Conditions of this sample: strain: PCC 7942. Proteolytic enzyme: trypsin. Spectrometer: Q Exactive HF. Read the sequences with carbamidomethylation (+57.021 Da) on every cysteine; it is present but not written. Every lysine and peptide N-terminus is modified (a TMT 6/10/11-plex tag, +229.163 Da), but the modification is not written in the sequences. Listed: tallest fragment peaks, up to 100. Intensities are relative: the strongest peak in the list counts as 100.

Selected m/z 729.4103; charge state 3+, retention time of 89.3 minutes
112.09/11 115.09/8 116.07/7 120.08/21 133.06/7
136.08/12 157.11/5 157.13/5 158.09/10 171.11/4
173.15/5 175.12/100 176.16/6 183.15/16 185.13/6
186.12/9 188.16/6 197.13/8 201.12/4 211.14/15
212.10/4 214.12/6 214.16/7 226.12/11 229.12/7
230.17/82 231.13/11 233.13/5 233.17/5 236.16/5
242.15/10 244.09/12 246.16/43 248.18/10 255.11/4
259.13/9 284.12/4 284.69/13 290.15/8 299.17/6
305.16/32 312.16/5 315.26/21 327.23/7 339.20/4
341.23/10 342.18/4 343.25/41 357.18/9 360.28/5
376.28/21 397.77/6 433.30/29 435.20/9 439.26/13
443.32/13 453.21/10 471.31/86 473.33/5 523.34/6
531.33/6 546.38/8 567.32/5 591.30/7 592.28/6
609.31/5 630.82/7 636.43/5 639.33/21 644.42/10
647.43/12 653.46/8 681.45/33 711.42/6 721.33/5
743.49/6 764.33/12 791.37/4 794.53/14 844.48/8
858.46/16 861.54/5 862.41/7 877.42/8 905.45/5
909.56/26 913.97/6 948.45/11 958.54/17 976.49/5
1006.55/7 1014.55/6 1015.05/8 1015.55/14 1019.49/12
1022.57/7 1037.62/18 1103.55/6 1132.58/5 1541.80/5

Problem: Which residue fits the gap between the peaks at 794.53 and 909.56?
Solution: Measured gap 115.03 versus residue mass 115.03: a match to aspartate (D).

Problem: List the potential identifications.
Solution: LQPLLDQLAALGDRYDR, 99%

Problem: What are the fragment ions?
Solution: 112.09 (immonium R-NH3), 136.08 (immonium Y), 157.11 (y1-H2O), 157.13 (internal LA-CO), 158.09 (y1-NH3), 171.11 (internal LG), 175.12 (y1), 183.15 (internal PL-CO), 185.13 (internal LA), 201.12 (internal LD-CO), 211.14 (internal PL), 214.16 (internal QL-CO), 226.12 (internal QP), 229.12 (internal LD), 230.17 (cleaved tag), 242.15 (internal QL), 244.09 (internal DQ), 290.15 (y2), 305.16 (y4++), 315.26 (a1), 339.20 (internal QPL), 343.25 (b1), 357.18 (internal LDQ), 435.20 (y3-H2O), 439.26 (internal PLLD), 443.32 (a2), 453.21 (y3), 471.31 (b2), 567.32 (internal PLLDQ), 591.30 (y4-H2O), 592.28 (y4-NH3), 609.31 (y4), 630.82 (y11-NH3++), 639.33 (y11++), 653.46 (a4), 681.45 (b4), 764.33 (y6-NH3), 794.53 (b5), 858.46 (y15++), 877.42 (y7-NH3), 909.56 (b6), 913.97 (y16-NH3++), 948.45 (y8-NH3), 1006.55 (b16++), 1019.49 (y9-NH3), 1037.62 (b7), 1132.58 (y10-NH3)